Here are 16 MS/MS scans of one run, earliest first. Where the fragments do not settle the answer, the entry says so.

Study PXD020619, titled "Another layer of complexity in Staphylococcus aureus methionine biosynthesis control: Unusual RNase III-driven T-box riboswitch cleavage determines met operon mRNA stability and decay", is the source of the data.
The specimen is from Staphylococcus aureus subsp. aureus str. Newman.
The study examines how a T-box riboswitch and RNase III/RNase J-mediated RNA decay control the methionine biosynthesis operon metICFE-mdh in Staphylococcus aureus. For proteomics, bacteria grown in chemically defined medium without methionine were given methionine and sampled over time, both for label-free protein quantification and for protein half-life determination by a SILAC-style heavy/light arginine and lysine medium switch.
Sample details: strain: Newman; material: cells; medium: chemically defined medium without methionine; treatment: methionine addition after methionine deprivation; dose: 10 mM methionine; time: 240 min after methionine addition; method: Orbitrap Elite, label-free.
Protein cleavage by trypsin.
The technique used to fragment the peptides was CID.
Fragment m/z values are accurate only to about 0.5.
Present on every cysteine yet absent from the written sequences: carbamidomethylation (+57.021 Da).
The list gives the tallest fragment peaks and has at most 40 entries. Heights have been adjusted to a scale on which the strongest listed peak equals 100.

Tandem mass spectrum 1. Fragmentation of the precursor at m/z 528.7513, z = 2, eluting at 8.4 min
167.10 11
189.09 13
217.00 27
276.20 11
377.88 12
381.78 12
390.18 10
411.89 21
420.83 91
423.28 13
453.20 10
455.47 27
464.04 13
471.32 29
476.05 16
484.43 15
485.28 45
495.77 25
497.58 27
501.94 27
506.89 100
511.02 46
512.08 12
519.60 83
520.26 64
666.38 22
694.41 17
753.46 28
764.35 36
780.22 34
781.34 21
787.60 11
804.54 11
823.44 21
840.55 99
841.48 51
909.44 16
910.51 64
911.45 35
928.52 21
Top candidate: SESSSRFEK
P(correct): 98%
Theoretical neutral mass: 1055.4884 Da | Intensity explained: 48% | Measured neutral mass: 1055.488 Da
Peak identities: a2 = 189.09, b2 = 217.00, y2 or a3 = 276.20, y7 2+ = 420.83, y3 = 423.28, y8 2+ = 485.28, prec-H2O 2+ = 519.60, y5 = 666.38, y6 = 753.46, y7-NH3 = 823.44, y7 = 840.55, y7 iso1 = 841.48, b8 = 910.51, b8 iso1 = 911.45

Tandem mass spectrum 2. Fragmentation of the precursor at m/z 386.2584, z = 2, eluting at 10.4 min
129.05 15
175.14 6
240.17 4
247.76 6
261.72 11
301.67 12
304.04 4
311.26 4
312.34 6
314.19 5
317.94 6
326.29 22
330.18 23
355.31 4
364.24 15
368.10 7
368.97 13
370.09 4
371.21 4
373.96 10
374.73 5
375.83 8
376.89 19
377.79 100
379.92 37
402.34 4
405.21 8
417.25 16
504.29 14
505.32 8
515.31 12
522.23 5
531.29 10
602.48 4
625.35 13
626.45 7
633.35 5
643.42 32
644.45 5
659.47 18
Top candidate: KQIALAK
P(correct): 70%
Next best: another sequence or form, 30%
Measured neutral mass: 770.502 Da
Peak identities: y1-H2O = 129.05, b2-NH3 = 240.17, y3-NH3 = 314.19, y4 = 402.34, y5 = 515.31, b6 = 625.35, y6 = 643.42, y6 iso1 = 644.45

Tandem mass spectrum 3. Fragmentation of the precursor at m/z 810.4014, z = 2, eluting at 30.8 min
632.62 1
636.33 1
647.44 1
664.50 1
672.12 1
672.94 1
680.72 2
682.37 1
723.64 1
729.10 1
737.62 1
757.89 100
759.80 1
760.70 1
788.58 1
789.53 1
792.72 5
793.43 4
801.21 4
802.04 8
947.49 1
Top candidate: not identified
Measured neutral mass: 1618.788 Da

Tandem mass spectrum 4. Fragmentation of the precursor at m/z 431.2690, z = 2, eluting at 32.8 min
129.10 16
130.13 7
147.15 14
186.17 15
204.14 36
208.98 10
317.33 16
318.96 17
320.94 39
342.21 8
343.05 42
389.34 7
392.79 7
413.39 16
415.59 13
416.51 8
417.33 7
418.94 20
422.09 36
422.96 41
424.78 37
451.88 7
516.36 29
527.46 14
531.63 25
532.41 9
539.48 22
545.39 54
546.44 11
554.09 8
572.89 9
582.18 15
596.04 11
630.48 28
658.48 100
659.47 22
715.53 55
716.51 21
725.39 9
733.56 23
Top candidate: RLFGAIGK
P(correct): 70%
Next best: another sequence or form, 30%
Measured neutral mass: 860.523 Da
Peak identities: a1 or y1-H2O = 129.10, y1 = 147.15, y2-H2O = 186.17, y2 = 204.14, y3 = 317.33, a3 = 389.34, b3 = 417.33, prec-H2O 2+ = 422.09, b5-H2O = 527.46, b5 = 545.39, b5 iso1 = 546.44, a6 = 630.48, b6 = 658.48, b6 iso1 = 659.47, b7 = 715.53, b7 iso1 = 716.51

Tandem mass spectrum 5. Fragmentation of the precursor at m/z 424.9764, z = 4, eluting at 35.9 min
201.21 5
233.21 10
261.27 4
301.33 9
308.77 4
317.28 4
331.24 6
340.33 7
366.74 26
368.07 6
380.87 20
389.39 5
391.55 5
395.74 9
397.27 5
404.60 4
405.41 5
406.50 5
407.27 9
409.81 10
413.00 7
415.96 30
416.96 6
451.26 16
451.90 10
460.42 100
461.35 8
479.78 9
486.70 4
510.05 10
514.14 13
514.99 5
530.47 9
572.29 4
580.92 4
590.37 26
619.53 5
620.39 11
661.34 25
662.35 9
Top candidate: EMDRFVEVKPYKR
P(correct): 55%
Next best: another sequence or form, 45%
Measured neutral mass: 1695.876 Da
Peak identities: a2 = 233.21, b2 = 261.27, b6-H2O 2+ = 380.87, y6 2+ = 395.74, y7 2+ = 460.42, y11 3+ = 479.78, y8 2+ = 510.05, b4-H2O = 514.14, b4-H2O iso1 = 514.99, y10 2+ or b5-H2O = 661.34

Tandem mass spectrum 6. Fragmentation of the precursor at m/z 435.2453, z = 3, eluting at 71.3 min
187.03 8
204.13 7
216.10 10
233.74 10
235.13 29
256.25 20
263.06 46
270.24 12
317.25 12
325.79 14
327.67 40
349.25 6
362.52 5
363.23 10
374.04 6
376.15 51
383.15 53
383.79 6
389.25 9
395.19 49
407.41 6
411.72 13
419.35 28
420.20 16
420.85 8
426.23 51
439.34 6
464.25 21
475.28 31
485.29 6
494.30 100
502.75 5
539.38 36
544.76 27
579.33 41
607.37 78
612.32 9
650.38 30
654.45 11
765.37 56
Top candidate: none found
Measured neutral mass: 1302.714 Da

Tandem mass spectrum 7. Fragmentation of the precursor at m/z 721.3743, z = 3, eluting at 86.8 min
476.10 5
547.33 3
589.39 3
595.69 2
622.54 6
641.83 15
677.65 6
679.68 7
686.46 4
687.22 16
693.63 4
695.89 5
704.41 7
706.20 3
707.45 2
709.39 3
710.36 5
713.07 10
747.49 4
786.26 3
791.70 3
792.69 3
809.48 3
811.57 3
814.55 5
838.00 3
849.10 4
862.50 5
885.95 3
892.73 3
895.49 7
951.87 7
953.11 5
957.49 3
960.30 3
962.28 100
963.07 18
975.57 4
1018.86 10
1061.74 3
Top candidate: unidentified
Measured neutral mass: 2161.101 Da

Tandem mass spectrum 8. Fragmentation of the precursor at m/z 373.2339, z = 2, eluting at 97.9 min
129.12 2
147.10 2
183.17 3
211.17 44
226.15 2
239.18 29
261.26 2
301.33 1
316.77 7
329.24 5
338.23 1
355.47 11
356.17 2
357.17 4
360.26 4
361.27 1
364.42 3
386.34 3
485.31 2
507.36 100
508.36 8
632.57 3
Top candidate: no reliable match
Measured neutral mass: 744.453 Da

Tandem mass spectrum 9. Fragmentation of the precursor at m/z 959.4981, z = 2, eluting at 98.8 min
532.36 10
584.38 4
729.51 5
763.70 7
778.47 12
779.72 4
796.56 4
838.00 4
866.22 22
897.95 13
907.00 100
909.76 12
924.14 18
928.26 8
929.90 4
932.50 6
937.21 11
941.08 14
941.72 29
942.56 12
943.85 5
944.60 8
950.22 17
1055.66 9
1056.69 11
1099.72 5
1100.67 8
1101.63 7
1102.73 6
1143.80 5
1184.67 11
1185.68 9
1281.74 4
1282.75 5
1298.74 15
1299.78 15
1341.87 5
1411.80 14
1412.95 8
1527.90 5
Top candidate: no reliable match
Measured neutral mass: 1916.982 Da

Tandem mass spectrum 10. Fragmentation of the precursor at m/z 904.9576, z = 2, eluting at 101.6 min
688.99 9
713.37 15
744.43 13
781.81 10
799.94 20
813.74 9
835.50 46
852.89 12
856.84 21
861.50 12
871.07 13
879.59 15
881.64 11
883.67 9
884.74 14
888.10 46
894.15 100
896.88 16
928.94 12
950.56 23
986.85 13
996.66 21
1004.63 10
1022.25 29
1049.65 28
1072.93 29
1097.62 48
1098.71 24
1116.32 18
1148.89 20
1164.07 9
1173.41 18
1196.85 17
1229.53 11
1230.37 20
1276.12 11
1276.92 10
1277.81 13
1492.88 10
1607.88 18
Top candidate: unidentified
Measured neutral mass: 1807.901 Da

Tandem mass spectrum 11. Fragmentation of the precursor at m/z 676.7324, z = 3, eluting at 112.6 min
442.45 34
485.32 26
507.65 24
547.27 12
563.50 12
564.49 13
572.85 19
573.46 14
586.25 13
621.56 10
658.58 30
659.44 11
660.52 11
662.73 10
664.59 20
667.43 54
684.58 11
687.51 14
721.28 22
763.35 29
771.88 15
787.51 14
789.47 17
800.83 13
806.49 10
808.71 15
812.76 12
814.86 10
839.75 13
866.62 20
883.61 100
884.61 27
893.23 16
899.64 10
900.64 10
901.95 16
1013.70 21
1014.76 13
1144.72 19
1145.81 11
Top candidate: KLNLNAVIFMPVTTPLQK at M+1
P(correct): 90%
Theoretical neutral mass: 2026.1649 Da | Intensity explained: 41% | Measured neutral mass: 2027.175 Da (M+1 peak)
Peak identities: y8 2+ = 442.45, y4 = 485.32, b9 2+ or y9 2+ = 507.65, b11 2+ = 621.56, y6 = 687.51, b8 = 866.62, y8 = 883.61, y8 iso1 = 884.61, b9 = 1013.70, b9 iso1 = 1014.76, b10 = 1144.72, b10 iso1 = 1145.81

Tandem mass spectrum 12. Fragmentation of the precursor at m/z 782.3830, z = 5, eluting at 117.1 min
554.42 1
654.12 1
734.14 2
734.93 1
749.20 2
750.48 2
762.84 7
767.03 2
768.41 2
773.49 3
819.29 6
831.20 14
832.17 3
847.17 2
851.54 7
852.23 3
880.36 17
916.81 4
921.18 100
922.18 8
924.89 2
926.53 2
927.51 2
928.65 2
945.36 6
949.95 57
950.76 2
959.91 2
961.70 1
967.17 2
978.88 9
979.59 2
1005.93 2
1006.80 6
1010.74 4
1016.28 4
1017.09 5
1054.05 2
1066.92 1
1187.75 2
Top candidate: IDYDELIIGLGCEDKYHNVPGAEEYTHSIQTLSK
P(correct): 85%
Next best: another sequence or form, 15%
Theoretical neutral mass: 3906.8622 Da | Intensity explained: 15% | Organism: Staphylococcus aureus | Measured neutral mass: 3906.879 Da
Peak identities: b6 = 749.20, y15 2+ = 831.20, y16 2+ = 880.36, y26 3+ = 978.88, y18 2+ = 1005.93

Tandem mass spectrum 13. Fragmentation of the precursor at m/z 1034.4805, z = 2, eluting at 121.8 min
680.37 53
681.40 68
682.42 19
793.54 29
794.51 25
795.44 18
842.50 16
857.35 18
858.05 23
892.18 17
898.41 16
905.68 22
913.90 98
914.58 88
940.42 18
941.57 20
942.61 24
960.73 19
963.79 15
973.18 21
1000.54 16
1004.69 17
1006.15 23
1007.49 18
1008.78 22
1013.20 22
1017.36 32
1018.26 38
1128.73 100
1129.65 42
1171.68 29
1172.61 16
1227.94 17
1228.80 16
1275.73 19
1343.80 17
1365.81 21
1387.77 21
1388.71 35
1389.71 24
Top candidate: YYVEDDLYDVLPSDFSK
P(correct): 65%
Next best: another sequence or form, 35%
Measured neutral mass: 2066.946 Da
Peak identities: y6 = 680.37, y7 = 793.54, b7 = 898.41, y9 = 1007.49, b10 = 1275.73, b11 = 1388.71, b11 iso1 = 1389.71

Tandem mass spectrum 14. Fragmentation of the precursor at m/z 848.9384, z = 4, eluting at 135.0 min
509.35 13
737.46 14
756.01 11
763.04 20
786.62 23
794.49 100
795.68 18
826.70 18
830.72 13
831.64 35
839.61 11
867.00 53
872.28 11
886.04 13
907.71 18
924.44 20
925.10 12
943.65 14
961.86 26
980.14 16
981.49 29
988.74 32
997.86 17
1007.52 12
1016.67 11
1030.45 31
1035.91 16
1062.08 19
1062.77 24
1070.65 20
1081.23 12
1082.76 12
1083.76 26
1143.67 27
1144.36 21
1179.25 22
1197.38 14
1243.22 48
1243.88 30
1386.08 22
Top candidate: unidentified
Measured neutral mass: 3391.724 Da

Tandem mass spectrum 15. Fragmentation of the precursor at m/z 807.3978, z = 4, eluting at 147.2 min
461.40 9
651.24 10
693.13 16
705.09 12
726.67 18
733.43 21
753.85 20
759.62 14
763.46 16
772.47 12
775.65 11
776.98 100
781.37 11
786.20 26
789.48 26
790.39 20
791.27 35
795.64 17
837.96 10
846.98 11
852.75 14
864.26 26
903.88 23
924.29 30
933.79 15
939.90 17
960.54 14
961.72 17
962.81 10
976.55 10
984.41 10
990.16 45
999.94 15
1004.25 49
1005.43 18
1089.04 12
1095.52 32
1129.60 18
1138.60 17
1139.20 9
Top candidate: unidentified
Measured neutral mass: 3225.562 Da

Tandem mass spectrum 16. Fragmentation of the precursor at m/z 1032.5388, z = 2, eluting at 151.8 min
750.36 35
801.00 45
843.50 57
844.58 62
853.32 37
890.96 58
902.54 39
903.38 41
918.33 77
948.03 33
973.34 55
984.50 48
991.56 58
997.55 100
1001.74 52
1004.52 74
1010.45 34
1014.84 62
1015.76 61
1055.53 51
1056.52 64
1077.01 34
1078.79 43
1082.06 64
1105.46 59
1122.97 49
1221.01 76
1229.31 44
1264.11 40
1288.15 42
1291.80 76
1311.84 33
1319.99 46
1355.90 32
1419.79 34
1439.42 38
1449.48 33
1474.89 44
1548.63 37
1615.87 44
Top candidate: unassigned
Measured neutral mass: 2063.063 Da